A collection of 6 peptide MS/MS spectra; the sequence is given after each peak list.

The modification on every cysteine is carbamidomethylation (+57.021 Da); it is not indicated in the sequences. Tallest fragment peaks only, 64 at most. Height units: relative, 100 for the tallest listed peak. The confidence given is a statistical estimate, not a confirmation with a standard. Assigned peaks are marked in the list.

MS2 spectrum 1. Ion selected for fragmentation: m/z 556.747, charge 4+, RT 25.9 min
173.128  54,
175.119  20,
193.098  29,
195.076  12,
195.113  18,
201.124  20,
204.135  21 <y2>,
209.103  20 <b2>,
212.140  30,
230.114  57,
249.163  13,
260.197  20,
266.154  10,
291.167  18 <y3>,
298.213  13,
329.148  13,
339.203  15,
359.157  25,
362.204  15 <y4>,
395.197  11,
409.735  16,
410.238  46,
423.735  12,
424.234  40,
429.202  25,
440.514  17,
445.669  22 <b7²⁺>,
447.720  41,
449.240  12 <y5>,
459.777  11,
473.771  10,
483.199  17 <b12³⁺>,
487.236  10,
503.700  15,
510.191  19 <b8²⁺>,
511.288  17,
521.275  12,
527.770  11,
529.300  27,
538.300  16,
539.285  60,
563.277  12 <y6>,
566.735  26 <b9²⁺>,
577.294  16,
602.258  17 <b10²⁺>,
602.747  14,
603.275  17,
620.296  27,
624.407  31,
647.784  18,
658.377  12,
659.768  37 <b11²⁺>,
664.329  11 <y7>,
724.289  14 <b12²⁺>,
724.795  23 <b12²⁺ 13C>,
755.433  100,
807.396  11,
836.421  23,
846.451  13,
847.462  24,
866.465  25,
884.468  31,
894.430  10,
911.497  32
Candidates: {"HAEQERDELADEITNSASGK plus an aluminium ion in place of three protons (+23.958 Da), site not determined": "highly likely"}
Organism: Homo sapiens

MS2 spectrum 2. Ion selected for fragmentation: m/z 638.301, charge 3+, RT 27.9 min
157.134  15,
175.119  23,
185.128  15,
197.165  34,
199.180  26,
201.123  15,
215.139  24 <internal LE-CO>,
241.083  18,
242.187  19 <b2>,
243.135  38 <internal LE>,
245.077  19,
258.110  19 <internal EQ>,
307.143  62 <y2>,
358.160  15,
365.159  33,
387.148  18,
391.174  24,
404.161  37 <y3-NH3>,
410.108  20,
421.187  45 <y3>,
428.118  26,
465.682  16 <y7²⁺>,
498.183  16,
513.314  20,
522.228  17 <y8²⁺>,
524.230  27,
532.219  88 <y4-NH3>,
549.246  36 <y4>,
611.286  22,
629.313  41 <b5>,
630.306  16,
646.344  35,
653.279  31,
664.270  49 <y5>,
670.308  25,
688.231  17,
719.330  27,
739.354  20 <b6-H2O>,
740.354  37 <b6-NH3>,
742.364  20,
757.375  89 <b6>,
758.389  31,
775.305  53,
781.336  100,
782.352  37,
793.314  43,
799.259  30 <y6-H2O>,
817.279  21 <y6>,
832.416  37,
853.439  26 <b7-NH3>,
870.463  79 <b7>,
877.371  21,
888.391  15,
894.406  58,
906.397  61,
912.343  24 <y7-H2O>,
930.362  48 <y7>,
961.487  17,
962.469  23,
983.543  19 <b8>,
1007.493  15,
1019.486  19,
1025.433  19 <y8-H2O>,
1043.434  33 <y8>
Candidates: {"KLEEEQIILEDQNCK + an aluminium ion in place of three protons (+23.958 Da) (site open)": "highly likely"}
Organism: Homo sapiens

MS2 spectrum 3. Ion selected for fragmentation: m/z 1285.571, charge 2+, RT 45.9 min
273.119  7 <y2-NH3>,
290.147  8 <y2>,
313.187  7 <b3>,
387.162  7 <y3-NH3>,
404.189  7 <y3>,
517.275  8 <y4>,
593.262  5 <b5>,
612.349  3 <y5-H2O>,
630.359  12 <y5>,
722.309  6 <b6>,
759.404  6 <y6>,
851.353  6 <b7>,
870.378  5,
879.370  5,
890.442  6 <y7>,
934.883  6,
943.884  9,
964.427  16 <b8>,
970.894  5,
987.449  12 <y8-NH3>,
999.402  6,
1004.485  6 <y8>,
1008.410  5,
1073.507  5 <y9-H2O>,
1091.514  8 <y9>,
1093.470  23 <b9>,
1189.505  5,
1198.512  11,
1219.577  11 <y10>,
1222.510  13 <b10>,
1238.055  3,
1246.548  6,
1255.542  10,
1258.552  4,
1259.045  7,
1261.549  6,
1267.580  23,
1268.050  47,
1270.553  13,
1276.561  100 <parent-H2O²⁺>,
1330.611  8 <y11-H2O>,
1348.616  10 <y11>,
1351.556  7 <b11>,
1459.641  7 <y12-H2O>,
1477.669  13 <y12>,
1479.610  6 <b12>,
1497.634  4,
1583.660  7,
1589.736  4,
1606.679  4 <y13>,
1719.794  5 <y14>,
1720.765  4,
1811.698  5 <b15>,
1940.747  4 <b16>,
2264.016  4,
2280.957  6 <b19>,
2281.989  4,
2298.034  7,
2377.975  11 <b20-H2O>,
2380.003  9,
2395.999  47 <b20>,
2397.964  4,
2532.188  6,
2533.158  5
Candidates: {"IAQLEEELEEEQSNMELLNDR and a calcium ion in place of two protons (+37.947 Da), position not fixed by the fragments": "highly likely"}
Organism: Homo sapiens

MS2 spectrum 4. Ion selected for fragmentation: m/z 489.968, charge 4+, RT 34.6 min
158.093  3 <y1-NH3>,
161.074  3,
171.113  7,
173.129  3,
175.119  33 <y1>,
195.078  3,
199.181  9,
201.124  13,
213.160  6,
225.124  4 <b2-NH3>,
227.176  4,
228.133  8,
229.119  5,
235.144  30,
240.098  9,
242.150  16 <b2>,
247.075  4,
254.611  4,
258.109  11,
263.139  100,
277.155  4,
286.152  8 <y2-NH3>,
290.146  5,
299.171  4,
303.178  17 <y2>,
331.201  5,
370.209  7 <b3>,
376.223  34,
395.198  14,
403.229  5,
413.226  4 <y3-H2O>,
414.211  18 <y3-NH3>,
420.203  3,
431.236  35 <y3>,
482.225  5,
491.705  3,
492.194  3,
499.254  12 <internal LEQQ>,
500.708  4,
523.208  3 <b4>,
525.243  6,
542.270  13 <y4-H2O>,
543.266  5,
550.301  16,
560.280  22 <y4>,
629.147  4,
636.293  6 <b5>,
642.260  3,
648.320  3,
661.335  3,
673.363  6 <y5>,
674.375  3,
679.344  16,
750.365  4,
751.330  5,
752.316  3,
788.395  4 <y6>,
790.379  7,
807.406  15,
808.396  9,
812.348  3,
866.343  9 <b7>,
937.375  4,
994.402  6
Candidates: {"LQQELDDATMDLEQQR with an aluminium ion in place of three protons (+23.958 Da); the site is not settled": "highly likely"}
Organism: Homo sapiens

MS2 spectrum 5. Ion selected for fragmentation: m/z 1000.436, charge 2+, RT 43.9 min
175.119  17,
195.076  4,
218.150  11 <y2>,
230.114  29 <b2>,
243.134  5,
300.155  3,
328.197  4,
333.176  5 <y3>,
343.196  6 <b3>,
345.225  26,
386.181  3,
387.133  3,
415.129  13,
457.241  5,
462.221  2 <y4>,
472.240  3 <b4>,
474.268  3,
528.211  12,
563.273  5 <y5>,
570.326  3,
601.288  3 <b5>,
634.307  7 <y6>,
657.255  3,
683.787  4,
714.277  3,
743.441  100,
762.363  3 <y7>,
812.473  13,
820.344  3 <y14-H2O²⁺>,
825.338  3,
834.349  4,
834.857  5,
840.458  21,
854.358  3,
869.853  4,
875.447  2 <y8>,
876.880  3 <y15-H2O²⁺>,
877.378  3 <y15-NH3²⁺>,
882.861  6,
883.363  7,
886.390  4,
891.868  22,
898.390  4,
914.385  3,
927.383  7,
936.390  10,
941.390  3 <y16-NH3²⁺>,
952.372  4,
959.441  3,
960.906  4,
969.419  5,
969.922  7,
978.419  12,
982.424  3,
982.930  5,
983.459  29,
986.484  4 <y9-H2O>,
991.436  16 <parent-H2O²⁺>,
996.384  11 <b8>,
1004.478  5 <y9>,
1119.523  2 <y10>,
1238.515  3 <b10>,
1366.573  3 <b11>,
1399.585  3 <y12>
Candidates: {"TQLEELEDELQATEDAK + a calcium ion in place of two protons (+37.947 Da) (site open)": "highly likely"}

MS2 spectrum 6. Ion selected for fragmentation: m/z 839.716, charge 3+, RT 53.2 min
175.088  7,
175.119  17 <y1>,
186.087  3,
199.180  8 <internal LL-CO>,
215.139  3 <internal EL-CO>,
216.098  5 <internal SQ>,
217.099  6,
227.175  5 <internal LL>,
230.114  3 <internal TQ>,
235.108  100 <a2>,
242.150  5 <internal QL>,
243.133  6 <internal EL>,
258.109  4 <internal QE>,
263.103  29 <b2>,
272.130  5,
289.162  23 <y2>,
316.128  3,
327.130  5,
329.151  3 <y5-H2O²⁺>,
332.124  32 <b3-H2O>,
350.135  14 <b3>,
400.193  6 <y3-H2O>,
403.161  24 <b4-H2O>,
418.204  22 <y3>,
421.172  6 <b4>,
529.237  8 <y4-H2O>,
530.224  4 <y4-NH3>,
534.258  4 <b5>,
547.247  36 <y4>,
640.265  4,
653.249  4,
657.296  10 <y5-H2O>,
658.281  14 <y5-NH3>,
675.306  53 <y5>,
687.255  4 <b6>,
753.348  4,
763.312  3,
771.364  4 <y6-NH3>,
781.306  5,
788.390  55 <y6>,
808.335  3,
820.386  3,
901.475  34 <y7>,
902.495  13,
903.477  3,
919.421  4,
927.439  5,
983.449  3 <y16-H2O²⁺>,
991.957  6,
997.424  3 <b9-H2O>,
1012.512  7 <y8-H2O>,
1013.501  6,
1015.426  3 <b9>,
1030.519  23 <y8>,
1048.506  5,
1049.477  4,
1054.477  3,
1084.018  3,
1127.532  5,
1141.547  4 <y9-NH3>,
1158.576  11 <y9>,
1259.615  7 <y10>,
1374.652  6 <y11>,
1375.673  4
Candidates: {"DFSALESQLQDTQELLQEENR with an aluminium ion in place of three protons (+23.958 Da) (unlocalised)": "highly likely"}
Organism: Homo sapiens

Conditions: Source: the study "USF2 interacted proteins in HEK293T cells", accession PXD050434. Biological source: Homo sapiens. The sample: strain: HEK293T; material: cells; genotype: overexpression of GFP-USF2; treatment: GFP-Trap pull-down (bait GFP-USF2); extract: GFP-Trap eluate. Proteins were subjected to digestion with trypsin. MS2 spectra: HCD, acquired on Orbitrap Exploris 240.